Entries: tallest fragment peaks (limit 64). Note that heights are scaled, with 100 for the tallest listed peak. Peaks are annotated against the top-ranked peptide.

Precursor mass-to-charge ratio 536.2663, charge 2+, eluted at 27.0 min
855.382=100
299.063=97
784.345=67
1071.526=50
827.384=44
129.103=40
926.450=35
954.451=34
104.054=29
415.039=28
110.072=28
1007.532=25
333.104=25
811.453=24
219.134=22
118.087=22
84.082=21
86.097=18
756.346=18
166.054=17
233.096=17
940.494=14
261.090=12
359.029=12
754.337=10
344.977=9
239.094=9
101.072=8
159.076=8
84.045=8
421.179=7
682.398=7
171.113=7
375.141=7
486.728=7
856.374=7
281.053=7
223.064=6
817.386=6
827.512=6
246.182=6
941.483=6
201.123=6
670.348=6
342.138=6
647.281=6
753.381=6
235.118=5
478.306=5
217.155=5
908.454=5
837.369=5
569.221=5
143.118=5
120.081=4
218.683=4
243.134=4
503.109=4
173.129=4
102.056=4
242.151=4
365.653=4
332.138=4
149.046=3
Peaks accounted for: 118.09 [y(1)], 217.16 [y(2)], 682.40 [y(6)], 811.45 [y(7)], 940.49 [y(8)], 261.09 [b(2)], 647.28 [b(5)], 784.35 [b(6)], 855.38 [b(7)], 954.45 [b(8)], 837.37 [b(7)-H2O], 233.10 [a(2)], 756.35 [a(6)], 827.38 [a(7)], 926.45 [a(8)], 1071.53 [precursor], 84.05 [imm. E-H2O], 102.06 [imm. E], 104.05 [imm. M], 110.07 [imm. H]
Top candidate: MEETRHAVV
Estimated confidence: confident, 99%
Alternative assignments: none found
Chemical formula: C44H74N14O15S
Share of listed intensity explained: 51%
Cleavages seen: 7 of 8
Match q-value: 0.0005
Protein: Copine-2 (CPNE2, Q96FN4)
Precursor neutral mass: 1070.518 Da

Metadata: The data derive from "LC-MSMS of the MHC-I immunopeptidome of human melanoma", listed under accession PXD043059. The biological material was derived from Homo sapiens. Conditions of this sample: extract: MHC class I immunoprecipitated peptides. Protease digestion: not performed. Acquisition was done on orbitrap.